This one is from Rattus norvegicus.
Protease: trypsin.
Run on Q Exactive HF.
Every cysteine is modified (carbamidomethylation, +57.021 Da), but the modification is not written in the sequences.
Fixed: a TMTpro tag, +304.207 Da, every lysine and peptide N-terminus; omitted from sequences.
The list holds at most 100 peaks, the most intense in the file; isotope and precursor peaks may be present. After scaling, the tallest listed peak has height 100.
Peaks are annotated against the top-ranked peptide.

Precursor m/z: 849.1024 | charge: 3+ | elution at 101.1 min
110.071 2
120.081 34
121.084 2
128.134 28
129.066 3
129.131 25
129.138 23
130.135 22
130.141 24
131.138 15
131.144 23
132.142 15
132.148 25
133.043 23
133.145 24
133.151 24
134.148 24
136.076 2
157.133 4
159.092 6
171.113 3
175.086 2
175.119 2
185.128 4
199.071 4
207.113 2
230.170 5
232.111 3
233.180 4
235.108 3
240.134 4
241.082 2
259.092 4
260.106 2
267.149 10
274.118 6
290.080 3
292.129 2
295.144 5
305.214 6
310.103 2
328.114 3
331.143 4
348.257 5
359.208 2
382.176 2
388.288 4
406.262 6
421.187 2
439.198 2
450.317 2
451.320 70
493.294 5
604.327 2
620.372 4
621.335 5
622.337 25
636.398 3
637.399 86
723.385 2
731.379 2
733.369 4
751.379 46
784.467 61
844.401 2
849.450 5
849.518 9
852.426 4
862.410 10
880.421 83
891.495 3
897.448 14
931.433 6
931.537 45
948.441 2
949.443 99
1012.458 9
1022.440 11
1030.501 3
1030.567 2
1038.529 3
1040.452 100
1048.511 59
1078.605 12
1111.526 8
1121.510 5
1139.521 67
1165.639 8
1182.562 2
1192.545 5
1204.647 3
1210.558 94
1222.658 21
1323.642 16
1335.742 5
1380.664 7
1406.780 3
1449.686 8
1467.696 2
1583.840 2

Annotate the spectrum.
451.320,y1+ +K
637.399,y2+ +W
784.467,y3+ +F
931.537,y4+ +F
1078.605,y5+ +F
1165.639,y6+ +S
1222.658,y7+ +G
1335.742,y8+ +L
1406.780,y9+ +A
406.262,b1+ +T
493.294,b2+ +S
622.337,b3+ +E
751.379,b4+ +E
880.421,b5+ +E
1040.452,b6+ +C
1139.521,b7+ +V
1210.558,b8+ +A
1323.642,b9+ +L
1380.664,b10+ +G
1467.696,b11+ +S
620.372,y2-NH3+
1204.647,y7-H2O+
604.327,b3-H2O+
733.369,b4-H2O+
862.410,b5-H2O+
1022.440,b6-H2O+
1121.510,b7-H2O+
1192.545,b8-H2O+
1449.686,b11-H2O+
723.385,a4+
852.426,a5+
1012.458,a6+
1111.526,a7+
1182.562,a8+
157.133,int. AL-CO
171.113,int. VA
185.128,int. AL
207.113,int. SF-CO
232.111,int. CV-CO
235.108,int. SF
241.082,int. EE-H2O
259.092,int. EE
260.106,int. CV
267.149,int. FF-CO
274.118,int. GSF-H2O
290.080,int. EC
292.129,int. GSF
295.144,int. FF
331.143,int. CVA
382.176,int. SFF
439.198,int. GSFF
120.081,immonium F
133.043,immonium C(cam)
159.092,immonium W
305.214,cleaved tag
128.134,reporter
129.131,reporter
129.138,reporter
130.135,reporter
130.141,reporter
131.138,reporter
131.144,reporter
132.142,reporter
132.148,reporter
133.145,reporter
133.151,reporter
134.148,reporter
121.084,immonium F 13C

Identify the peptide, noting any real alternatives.
TSEEECVALGSFFFWK, probability 99%

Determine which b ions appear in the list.
b1, b2, b3, b4, b5, b6, b7, b8, b9, b10 and b11.

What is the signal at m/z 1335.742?
It is y8+ at m/z 1335.742: the last 8 residues (LGSFFFWK), charge 1+.

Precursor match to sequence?
The calculated m/z is 849.1025, so the error is -0.1 ppm.

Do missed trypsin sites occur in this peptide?
It has none.